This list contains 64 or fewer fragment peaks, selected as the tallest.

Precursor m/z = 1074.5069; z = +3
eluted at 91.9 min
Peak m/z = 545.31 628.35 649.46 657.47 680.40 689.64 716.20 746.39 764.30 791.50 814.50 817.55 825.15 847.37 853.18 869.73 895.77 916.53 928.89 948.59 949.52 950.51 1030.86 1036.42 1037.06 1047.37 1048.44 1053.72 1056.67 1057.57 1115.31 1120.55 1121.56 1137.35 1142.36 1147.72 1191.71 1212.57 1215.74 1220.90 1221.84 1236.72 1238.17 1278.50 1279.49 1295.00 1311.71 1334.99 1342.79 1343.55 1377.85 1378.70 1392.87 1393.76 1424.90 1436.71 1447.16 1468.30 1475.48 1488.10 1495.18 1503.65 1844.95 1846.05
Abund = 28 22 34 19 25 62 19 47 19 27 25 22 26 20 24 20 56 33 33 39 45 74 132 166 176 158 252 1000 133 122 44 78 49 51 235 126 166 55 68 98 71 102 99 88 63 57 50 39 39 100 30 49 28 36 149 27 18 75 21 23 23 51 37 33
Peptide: DTGTYEDFVEGLRVFDKEGNGTVM[Oxidation]GAELR [90%]
Mods: oxidation on M24; Elemental formula: C138H213N37O50S; Calculated monoisotopic mass: 3220.4983 Da; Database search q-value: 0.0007; Measured neutral mass: 3220.499 Da; Stretches of unproven order: T2-Y5, F8-D16, K17-E18, G19-N20, G21-T22, V23-M24, G25-R29
Ions assigned: 545.31 is y5, 791.50 is y7, 949.52 is y9, 1120.55 is y11, 1377.85 is y13, 1220.90 is y22++, 1278.50 is y23++, 1342.79 is y24++, 1036.42 is y28+++, 1844.95 is b16, 1137.35 is b20++, 764.30 is b7-H2O, 1121.56 is y11 iso1, 1846.05 is b16 iso1

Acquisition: Protease for the digest: trypsin. Fragment tolerance: 0.5 m/z.